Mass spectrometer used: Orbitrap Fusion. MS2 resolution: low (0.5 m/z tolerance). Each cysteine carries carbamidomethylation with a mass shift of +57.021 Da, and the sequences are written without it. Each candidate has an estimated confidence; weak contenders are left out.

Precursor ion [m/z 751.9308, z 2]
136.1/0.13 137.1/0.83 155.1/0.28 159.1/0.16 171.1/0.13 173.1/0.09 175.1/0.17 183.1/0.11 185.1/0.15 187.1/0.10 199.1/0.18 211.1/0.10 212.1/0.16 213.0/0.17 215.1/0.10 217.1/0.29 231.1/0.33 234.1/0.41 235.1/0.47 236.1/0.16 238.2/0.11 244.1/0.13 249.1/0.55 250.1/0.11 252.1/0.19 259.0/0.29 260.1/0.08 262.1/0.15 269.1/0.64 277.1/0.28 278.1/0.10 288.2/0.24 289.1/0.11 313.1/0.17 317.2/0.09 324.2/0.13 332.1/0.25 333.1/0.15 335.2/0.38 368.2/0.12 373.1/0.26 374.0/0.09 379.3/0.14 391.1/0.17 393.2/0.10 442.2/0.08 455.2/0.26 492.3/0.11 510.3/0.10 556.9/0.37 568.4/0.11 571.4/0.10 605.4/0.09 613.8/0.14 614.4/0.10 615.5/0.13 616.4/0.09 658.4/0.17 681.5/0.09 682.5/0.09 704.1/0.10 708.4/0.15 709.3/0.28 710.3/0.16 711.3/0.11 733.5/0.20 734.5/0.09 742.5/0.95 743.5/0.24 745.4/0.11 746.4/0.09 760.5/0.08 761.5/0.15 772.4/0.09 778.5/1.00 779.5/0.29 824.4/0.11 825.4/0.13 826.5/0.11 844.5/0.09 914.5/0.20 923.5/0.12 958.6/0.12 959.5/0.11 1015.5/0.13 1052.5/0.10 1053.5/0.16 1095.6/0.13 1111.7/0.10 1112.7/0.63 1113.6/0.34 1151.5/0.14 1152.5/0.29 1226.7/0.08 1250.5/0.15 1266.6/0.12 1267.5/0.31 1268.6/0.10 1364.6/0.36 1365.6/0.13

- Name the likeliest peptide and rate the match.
  #1 EFNPTK(+8)PLLSVNK(+8) (prob. 99%)

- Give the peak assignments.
  778.5: y(7)
742.5: precursor-18^2+
137.1: y(1)-18
269.1: y(2)
1112.7: y(10)
249.1: a(2)
556.9: y(10)^2+
1113.6: y(10) isotope
779.5: y(7) isotope
259.0: b(2)-18
277.1: b(2)
155.1: y(1)
455.2: y(4)
373.1: b(3)-18
914.5: y(8)
252.1: y(2)-17
391.1: b(3)
761.5: y(7)-17
1015.5: y(9)
1095.6: y(10)-17
368.2: y(3)
568.4: y(5)
681.5: y(6)
760.5: y(7)-18
1226.7: y(11)

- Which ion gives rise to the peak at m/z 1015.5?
  The signal at m/z 1015.5 is annotated y(9): the last 9 residues (TKPLLSVNK), charge 1+.

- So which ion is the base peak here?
  m/z 778.5 = y(7); the last 7 residues (PLLSVNK), charge 1+.

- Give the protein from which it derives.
  Ataxin-2-like protein (ATXN2L, Q8WWM7), residues 665 to 677.